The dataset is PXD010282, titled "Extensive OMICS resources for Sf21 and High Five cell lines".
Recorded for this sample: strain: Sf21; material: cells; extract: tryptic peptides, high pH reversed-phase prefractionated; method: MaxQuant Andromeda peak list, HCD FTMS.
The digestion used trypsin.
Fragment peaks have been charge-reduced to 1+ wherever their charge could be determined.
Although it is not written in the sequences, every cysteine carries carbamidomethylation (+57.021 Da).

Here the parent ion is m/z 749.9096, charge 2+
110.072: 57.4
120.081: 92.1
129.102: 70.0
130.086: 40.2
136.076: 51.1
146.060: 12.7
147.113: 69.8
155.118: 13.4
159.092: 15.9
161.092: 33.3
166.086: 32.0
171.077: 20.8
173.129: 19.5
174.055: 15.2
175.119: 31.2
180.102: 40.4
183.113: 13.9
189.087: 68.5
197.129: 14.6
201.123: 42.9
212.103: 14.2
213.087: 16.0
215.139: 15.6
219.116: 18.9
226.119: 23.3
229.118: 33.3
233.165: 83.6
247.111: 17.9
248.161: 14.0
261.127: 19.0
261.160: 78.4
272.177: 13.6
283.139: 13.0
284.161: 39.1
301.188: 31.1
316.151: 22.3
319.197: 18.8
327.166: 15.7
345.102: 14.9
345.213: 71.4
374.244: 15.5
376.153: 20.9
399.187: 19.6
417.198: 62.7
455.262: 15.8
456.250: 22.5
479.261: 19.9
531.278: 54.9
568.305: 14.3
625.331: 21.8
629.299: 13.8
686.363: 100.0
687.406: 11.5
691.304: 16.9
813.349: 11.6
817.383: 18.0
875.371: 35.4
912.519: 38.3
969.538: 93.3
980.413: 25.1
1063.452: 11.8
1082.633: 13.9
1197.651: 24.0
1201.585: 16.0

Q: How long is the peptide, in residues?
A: The peptide is 14 residues long.

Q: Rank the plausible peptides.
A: TSIDIGPQTLQPTK
Chance of being right: 99%
Also possible: none found

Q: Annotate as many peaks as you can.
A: 969.538 -> y(9)+; 345.213 -> y(3)+; 129.102 -> y(1)-H2O+; 147.113 -> y(1)+; 189.087 -> b(2)+; 417.198 -> b(4)+; 130.086 -> y(1)-NH3+; 284.161 -> b(3)-H2O+; 912.519 -> y(8)+; 161.092 -> a(2)+; 1197.651 -> y(11)+; 456.250 -> y(4)-NH3+; 316.151 -> int(SID); 171.077 -> b(2)-H2O+; 399.187 -> b(4)-H2O+; 455.262 -> y(4)-H2O+; 327.166 -> int(PQT); 248.161 -> y(2)+; 283.139 -> int(GPQ); 687.406 -> y(6)+